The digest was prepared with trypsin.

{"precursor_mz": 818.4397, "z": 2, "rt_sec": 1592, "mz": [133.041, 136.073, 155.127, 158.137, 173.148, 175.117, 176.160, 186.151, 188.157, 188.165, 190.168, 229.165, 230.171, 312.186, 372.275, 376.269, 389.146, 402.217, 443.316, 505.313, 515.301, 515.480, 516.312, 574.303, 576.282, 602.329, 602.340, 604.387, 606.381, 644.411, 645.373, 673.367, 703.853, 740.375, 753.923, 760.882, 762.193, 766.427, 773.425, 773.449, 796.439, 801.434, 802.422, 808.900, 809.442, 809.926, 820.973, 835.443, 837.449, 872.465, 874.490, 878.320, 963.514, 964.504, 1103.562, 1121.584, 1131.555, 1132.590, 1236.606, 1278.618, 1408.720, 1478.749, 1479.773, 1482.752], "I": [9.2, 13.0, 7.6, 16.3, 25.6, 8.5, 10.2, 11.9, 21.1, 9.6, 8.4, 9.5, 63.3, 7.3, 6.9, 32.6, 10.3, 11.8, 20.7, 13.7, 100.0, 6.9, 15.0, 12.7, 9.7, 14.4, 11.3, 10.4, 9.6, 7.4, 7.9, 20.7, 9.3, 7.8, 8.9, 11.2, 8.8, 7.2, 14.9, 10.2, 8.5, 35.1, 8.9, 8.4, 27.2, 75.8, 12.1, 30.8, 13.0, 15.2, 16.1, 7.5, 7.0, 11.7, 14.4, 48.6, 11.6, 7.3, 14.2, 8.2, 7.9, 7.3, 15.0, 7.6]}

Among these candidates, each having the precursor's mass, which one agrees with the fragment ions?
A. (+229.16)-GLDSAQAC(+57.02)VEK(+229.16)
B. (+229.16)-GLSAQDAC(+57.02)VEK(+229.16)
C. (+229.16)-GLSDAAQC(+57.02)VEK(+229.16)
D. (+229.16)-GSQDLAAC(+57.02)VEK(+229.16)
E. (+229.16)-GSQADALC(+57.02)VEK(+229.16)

Candidate A.

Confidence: 0.99
Peak labels: b3 515.301 | precursor-17^2+ 809.926 | tag ion 230.171 | y8 1121.584 | b6 801.434 | y1 376.269 | y5 835.443 | precursor-18^2+ 809.442 | b5 673.367 | b7 872.465 | y8-18 1103.562 | y9 1236.606 | y2 505.313 | b9 1131.555 | b4 602.340 | y3 604.387 | int. C(+57.02)VE 389.146 | C(cam) immonium 133.041 | a5 645.373 | y6 963.514 | a2 372.275